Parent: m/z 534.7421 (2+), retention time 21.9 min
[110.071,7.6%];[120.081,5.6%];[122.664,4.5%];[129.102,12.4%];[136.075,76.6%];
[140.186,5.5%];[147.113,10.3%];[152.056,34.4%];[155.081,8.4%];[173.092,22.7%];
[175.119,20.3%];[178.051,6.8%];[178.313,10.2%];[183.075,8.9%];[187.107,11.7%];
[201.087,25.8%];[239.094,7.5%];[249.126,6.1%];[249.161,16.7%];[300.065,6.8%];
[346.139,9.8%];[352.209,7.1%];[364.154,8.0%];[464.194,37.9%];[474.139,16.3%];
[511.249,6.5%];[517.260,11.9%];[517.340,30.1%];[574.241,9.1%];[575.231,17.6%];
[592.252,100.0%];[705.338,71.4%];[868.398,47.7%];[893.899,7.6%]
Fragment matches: 175.119: y1 | 464.194: y3 | 592.252: y4 | 705.338: y5 | 868.398: y6 | 201.087: b2 | 364.154: b3 | 574.241: y4-18 | 575.231: y4-17 | 183.075: b2-18 | 346.139: b3-18 | 173.092: a2 | 136.075: immonium Y
Best candidate: EAYLQC(+57.02)ER
Assignment confidence: very strong, 99%
Modified residues: carbamidomethylation on C6
Elemental formula: C44H69N13O16S
Calculated mass: 1067.4706 Da
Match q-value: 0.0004
Order not shown by the fragments: E1-A2, C6-E7

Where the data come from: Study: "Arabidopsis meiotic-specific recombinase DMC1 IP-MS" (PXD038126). The biological material was derived from Arabidopsis thaliana. Conditions of this sample: treatment: anti-FLAG immunoprecipitation. The proteins had been digested by trypsin. The measurements used Orbitrap Fusion Lumos as the mass spectrometer and HCD for fragmentation.